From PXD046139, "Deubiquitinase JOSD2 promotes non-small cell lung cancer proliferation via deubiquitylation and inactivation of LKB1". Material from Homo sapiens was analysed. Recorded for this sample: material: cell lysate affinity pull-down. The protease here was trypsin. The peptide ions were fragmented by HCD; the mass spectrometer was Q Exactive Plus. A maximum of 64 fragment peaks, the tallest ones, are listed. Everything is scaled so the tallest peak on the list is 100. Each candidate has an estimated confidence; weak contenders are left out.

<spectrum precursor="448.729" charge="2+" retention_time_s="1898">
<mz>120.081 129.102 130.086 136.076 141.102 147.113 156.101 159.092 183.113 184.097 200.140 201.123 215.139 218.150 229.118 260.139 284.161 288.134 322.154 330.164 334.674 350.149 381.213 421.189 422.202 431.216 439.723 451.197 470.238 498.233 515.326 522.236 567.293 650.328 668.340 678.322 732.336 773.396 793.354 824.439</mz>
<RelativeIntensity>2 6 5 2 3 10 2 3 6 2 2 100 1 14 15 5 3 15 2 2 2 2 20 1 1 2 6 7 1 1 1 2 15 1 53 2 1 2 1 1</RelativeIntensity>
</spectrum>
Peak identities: {"147.113": "y1 +K", "218.150": "y2 +A", "381.213": "y3 +Y", "567.293": "y4 +W", "668.340": "y5 +T", "334.674": "y5^2", "229.118": "b2 +DL", "330.164": "b3 +T", "129.102": "y1-18", "130.086": "y1-17", "200.140": "y2-18", "650.328": "y5-18", "498.233": "b4-18", "732.336": "b6-18", "201.123": "a2", "439.723": "precursor-18^2", "215.139": "internal-LT", "260.139": "internal-TW-28", "288.134": "internal-TW", "322.154": "internal-WY-28", "350.149": "internal-WY", "421.189": "internal-WYA", "451.197": "internal-TWY", "522.236": "internal-TWYA", "136.076": "imm. Y", "159.092": "imm. W"}
Plausible peptides:
* DLTWYAK (0.99)
Modifications: none
Formula: C43H61N9O12
Bonds covered: 5 of 6
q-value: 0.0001
Protein: Multiple myeloma tumor-associated protein 2 (MMTAG2, Q9BU76)
Organism: Homo sapiens
Order taken from the database: D1-L2